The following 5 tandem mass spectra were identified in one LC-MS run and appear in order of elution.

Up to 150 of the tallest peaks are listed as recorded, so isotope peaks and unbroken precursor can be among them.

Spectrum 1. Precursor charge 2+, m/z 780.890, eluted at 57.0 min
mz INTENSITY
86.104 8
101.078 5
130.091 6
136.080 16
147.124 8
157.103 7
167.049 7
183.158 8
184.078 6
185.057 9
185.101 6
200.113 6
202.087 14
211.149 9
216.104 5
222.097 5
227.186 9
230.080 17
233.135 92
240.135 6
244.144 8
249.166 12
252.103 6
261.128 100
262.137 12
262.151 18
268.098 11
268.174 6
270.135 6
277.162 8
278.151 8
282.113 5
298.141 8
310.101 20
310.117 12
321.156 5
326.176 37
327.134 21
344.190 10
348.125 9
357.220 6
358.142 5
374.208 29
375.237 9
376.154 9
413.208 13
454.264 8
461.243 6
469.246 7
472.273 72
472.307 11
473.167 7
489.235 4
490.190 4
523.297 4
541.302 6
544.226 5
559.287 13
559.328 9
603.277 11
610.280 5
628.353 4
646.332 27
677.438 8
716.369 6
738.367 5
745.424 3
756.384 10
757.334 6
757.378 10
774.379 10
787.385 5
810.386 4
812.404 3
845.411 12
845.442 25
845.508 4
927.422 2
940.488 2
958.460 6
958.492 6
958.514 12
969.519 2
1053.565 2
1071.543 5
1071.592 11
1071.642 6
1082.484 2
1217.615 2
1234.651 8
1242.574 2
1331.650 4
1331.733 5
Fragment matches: y1-NH3 (130.09), a2 (202.09), b2 (230.08), y2 (262.14), b3-NH3 (310.10), b3 (327.13), y3-H2O (357.22), PYL internal (374.21), y3 (375.24), DPY internal (376.15), y4-H2O (454.26), y4 (472.27), b4-NH3 (473.17), DPYL internal (489.24), b4 (490.19), y5-H2O (541.30), y5 (559.33), b5 (603.28), y6-H2O (628.35), y6 (646.33), b6 (716.37), y7-H2O (756.38), y7-NH3 (757.38), y7 (774.38), b7 (787.39), y8 (845.44), y9-H2O (940.49), y9 (958.51), y10-H2O (1053.57), b10-H2O (1071.54), y10 (1071.59), y11-NH3 (1217.62), y11 (1234.65), y12 (1331.73)
Candidates, best first:
- NDPYLLAQSSPLDK (0.99)
PTMs: none
Calculated mass: 1559.7831 Da
Explained intensity: 39%
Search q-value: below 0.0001
Neutral mass: 1559.765 Da

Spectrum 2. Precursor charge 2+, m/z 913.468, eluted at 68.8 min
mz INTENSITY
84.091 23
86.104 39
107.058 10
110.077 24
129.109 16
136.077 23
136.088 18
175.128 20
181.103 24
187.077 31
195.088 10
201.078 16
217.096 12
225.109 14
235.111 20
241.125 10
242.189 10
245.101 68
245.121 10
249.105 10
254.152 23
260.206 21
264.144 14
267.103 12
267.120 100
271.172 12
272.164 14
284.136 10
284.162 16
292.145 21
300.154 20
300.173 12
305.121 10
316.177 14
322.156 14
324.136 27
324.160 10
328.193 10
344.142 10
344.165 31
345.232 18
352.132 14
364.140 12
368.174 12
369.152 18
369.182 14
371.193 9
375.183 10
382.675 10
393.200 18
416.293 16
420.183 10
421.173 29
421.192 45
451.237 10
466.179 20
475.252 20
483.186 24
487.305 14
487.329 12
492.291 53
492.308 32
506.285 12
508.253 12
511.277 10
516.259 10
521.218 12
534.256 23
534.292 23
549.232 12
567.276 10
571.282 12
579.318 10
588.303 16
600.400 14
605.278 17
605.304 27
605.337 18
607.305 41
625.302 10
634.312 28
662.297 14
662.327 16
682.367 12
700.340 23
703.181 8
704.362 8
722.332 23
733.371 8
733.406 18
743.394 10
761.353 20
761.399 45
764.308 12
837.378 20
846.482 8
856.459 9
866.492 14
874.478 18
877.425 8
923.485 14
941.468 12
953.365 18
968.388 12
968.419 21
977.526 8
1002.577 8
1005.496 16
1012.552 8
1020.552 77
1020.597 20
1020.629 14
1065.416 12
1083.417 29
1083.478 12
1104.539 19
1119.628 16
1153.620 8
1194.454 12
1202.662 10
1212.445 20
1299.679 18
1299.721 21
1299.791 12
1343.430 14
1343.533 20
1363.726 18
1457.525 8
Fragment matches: immonium Y (136.08), b2 (187.08), y2-H2O (242.19), y2 (260.21), a3 (272.16), b3 (300.15), y4 (416.29), y5 (487.33), y6 (600.40), y13^2 (682.37), y8 (866.49), y10-H2O (1002.58), y10 (1020.60), y11 (1119.63), y13-CH4SO (1299.72), y13 (1363.73)
Candidates, best first:
- EGIYPM[Oxidation]VPGHEIAGVIK (0.90)
PTMs: oxidation on M6
Calculated mass: 1824.9444 Da
Explained intensity: 12%
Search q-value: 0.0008
Neutral mass: 1824.921 Da

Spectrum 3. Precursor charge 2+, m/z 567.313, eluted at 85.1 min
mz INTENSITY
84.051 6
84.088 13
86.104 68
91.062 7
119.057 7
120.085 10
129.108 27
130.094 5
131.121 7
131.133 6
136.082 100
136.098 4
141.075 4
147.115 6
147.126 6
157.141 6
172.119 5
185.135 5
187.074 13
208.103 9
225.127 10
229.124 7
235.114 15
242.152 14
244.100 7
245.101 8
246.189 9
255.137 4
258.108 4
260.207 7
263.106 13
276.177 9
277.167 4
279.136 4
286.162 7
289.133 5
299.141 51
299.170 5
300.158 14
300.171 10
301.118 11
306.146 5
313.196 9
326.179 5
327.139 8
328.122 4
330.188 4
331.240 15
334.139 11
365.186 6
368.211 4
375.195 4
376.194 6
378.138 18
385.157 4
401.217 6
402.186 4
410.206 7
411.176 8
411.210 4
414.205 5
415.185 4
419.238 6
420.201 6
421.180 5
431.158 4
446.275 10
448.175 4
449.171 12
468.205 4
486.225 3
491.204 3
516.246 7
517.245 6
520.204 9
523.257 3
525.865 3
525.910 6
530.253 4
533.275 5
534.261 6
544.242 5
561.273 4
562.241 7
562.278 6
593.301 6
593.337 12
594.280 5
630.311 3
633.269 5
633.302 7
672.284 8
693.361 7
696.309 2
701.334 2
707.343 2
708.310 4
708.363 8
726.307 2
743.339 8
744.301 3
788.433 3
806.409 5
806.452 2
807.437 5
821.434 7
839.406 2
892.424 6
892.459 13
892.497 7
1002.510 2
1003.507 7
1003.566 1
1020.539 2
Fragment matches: immonium F (120.09), y1 (147.12), b2-NH3 (225.13), b2 (242.15), y2 (260.21), b3 (313.20), y3 (331.24), y4 (446.28), y5 (593.34), y6 (708.36), y7 (821.43), y8 (892.46), y9-H2O (1002.51), y9-NH3 (1003.51), y9 (1020.54)
Candidates, best first:
- IQALDFDAIK (0.90)
PTMs: none
Calculated mass: 1132.6128 Da
Explained intensity: 14%
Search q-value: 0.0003
Neutral mass: 1132.611 Da

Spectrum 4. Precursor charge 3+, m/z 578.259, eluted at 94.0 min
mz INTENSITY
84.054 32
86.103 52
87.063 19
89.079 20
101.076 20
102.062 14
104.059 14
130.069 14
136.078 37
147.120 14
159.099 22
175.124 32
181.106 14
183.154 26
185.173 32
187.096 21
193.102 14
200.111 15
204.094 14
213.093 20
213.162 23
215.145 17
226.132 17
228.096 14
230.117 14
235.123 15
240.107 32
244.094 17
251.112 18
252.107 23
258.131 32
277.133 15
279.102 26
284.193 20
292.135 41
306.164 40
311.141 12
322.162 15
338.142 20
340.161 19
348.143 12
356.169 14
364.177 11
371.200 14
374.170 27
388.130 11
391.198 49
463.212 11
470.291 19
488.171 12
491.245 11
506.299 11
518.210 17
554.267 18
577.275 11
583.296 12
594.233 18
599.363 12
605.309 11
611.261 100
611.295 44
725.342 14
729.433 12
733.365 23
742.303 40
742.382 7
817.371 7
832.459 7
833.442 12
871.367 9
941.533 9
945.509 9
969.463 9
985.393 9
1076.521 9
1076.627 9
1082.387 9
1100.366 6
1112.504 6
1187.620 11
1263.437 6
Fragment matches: immonium Y (136.08), y1 (175.12), a2 (185.17), y3-H2O^2 (187.10), b2 (213.16), b3 (284.19), y3-NH3 (374.17), y3 (391.20), b4 (470.29), y4 (554.27), y5-NH3 (594.23), y5 (611.30), y6 (742.30), y13^2 (817.37), y7 (871.37), y8 (985.39), y9-H2O (1082.39)
Candidates, best first:
- VLAWYDNEMGYSER (0.99)
PTMs: none
Calculated mass: 1731.7563 Da
Explained intensity: 27%
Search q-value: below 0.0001
Neutral mass: 1731.755 Da

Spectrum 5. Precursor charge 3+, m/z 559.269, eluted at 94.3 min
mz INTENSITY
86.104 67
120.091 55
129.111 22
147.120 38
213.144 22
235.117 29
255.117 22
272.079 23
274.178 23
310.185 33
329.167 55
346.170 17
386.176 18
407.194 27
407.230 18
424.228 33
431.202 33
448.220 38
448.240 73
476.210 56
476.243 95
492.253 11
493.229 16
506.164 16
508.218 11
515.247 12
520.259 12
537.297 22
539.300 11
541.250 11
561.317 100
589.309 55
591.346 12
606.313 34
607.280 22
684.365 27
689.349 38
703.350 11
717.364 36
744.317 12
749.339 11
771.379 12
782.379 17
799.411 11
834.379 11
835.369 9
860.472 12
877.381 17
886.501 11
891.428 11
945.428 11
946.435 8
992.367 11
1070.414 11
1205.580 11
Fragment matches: a1 (129.11), b2-NH3 (255.12), y2 (310.19), b3 (329.17), y3-NH3 (407.19), y3 (424.23), b4 (476.21), y4-NH3 (520.26), y4 (537.30), a5 (561.32), b5 (589.31), y5 (684.37), b6 (717.36), y6-NH3 (782.38), y6 (799.41), b7 (877.38)
Candidates, best first:
- RDGFIQC[Carbamidomethyl]DFLNYK (0.99)
PTMs: carbamidomethylation on C7
Calculated mass: 1674.7824 Da
Explained intensity: 38%
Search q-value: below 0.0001
Neutral mass: 1674.785 Da

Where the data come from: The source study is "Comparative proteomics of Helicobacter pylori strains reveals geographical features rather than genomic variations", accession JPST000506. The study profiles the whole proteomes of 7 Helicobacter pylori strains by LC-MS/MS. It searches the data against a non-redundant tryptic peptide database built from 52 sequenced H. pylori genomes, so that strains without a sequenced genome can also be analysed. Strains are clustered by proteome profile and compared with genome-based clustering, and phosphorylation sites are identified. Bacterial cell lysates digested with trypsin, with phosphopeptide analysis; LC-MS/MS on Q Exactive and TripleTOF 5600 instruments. Conditions of this sample: organism: Helicobacter pylori. The peptides come from proteins digested with trypsin.